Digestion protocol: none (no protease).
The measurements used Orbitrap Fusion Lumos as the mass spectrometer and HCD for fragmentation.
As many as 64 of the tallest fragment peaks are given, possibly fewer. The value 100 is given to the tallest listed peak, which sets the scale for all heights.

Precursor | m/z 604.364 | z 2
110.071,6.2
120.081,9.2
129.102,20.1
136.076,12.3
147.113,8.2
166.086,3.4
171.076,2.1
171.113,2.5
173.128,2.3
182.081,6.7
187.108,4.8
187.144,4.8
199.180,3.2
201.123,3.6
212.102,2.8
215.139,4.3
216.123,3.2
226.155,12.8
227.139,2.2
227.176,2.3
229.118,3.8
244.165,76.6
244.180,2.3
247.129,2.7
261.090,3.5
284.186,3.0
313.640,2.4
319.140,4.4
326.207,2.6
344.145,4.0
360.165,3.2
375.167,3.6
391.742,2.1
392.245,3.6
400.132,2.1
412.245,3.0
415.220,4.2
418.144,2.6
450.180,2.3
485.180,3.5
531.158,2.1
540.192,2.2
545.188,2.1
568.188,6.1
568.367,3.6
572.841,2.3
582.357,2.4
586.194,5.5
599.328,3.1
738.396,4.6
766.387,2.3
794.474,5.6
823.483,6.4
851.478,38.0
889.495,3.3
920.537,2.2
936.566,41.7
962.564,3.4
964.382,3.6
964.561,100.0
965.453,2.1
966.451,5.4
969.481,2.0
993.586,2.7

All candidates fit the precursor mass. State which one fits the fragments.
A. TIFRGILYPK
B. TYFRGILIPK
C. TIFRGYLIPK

Chosen: C (TIFRGYLIPK).

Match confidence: firm
Explained peaks:
120.08: immonium F
129.10: y1-H2O
136.08: immonium Y
147.11: y1
187.14: a2
199.18: internal LI-CO
215.14: b2
226.16: y2-H2O
227.14: y2-NH3
227.18: internal LI
244.17: y2
738.40: b6
823.48: a7
851.48: b7
936.57: a8
964.56: b8
993.59: y8